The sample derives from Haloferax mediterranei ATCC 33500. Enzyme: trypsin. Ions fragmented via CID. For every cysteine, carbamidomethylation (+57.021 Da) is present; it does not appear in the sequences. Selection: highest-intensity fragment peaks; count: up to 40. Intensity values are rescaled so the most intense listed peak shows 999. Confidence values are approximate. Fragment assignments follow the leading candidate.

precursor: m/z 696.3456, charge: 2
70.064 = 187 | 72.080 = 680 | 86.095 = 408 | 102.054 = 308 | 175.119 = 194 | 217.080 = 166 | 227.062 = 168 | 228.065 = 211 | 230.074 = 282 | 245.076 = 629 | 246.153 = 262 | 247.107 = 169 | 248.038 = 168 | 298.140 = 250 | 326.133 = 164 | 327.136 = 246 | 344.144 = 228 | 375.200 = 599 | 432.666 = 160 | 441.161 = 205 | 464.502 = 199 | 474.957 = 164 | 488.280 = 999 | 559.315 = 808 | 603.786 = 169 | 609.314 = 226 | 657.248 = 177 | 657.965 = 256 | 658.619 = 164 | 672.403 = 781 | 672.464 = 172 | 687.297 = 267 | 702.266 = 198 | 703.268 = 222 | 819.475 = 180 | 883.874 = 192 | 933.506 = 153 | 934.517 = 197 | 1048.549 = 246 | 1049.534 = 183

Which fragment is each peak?
y1 +R = 175.119, y2 +A = 246.153, y3 +E = 375.200, y4 +I = 488.280, y5 +A = 559.315, y6 +L = 672.403, y7 +F = 819.475, y8 +N = 933.506, y9 +D = 1048.549, b2 +ED = 245.076, b3 +V = 344.144, b2-H2O = 227.062, b3-H2O = 326.133, b4-H2O = 441.161, b6-H2O = 702.266, b6-NH3 = 703.268, a1 = 102.054, a2 = 217.080, immonium V = 72.080, immonium L/I = 86.095

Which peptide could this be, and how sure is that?
#1 EDVDNFLAIEAR	secure